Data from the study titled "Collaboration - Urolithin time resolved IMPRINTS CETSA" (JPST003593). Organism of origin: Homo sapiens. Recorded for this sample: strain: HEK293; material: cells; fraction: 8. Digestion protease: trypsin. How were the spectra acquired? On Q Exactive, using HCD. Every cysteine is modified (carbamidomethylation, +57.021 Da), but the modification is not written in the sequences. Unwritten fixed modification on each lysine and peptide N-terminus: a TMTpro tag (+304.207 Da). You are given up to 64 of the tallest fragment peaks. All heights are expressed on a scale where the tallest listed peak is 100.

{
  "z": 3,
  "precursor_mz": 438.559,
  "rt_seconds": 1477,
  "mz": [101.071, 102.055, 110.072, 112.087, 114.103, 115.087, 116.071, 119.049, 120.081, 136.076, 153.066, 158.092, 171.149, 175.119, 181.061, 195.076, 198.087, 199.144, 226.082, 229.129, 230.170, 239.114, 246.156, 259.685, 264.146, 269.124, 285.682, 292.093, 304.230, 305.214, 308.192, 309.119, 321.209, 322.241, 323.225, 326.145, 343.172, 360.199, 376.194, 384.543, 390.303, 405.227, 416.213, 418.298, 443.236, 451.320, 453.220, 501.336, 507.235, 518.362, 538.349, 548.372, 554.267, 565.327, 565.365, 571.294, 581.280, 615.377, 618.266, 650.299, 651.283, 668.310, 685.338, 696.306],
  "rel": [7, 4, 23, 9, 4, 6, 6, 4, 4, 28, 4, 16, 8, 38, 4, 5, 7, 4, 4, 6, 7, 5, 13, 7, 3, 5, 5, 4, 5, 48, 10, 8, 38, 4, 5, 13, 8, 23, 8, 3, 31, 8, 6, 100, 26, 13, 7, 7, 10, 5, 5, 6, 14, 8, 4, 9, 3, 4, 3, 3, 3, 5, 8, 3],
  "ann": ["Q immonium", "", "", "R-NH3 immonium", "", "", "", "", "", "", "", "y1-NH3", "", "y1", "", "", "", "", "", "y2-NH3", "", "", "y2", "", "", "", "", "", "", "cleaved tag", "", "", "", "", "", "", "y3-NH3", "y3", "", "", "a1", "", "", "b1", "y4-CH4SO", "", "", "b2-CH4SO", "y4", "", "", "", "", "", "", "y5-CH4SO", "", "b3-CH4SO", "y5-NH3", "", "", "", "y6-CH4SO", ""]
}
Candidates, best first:
* LM[+15.9949]NQM[+15.9949]NAR (0.99)
Modifications: oxidation on M2 and oxidation on M5
Molecular formula: C46[13C]7H93N15[15N]2O17S2
Matched intensity: 52%
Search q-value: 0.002
Source protein: Hydroxysteroid dehydrogenase-like protein 2 (HSDL2, Q6YN16)
Protein's organism: Homo sapiens